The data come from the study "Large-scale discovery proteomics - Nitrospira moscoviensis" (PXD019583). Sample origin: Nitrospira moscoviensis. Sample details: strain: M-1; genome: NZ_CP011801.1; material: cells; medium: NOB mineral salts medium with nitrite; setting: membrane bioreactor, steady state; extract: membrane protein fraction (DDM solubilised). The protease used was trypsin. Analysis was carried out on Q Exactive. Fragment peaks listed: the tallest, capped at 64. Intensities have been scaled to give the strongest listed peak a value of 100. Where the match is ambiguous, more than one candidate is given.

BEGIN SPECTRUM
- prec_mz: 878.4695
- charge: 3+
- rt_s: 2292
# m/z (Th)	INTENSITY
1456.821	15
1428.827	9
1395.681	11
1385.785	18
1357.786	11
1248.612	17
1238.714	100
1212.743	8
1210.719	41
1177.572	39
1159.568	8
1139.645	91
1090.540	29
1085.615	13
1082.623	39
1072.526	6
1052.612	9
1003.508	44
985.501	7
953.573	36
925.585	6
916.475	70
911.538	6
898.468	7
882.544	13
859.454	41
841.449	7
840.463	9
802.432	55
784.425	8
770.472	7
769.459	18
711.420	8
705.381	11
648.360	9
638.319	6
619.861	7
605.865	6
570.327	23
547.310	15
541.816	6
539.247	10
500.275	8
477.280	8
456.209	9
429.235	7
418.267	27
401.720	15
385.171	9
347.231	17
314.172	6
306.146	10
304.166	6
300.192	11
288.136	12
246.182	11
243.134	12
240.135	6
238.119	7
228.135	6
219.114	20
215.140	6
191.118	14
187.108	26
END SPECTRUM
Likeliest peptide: SVIEALRLAEGVFASSSGGPGTEATVK [0.99]
Modifications: none
Formula: C114H189N31O40
Precursor error: +6.0 ppm
Bonds covered: 23 of 26
From protein: Putative Vitamin B12 transporter BtuB (NITMOv2_1830, A0A0K2GBC1)
Residues: 77-103
Order not shown by the fragments: S1-V2, L6-R7, V26-K27
Peak assignments: 246.182 (y2) | 347.231 (y3) | 418.267 (y4) | 547.310 (y5) | 648.360 (y6) | 705.381 (y7) | 802.432 (y8) | 401.720 (y8^2) | 859.454 (y9) | 916.475 (y10) | 1003.508 (y11) | 1090.540 (y12) | 1177.572 (y13) | 1248.612 (y14) | 1395.681 (y15) | 187.108 (b2) | 300.192 (b3) | 429.235 (b4) | 500.275 (b5) | 769.459 (b7) | 882.544 (b8) | 953.573 (b9) | 1082.623 (b10) | 541.816 (b10^2) | 1139.645 (b11) | 570.327 (b11^2) | 1238.714 (b12) | 619.861 (b12^2) | 1385.785 (b13) | 1456.821 (b14) | 784.425 (y8-H2O) | 841.449 (y9-H2O) | 898.468 (y10-H2O) | 985.501 (y11-H2O) | 1072.526 (y12-H2O) | 1159.568 (y13-H2O) | 925.585 (a9) | 1210.719 (a12) | 1357.786 (a13) | 1428.827 (a14) | 191.118 (internal FA-CO) | 215.140 (internal IE-CO) | 219.114 (internal FA) | 243.134 (internal IE) | 288.136 (internal FAS-H2O) | 304.166 (internal GVF) | 306.146 (internal FAS) | 314.172 (internal IEA) | 385.171 (internal PGTE) | 456.209 (internal PGTEA)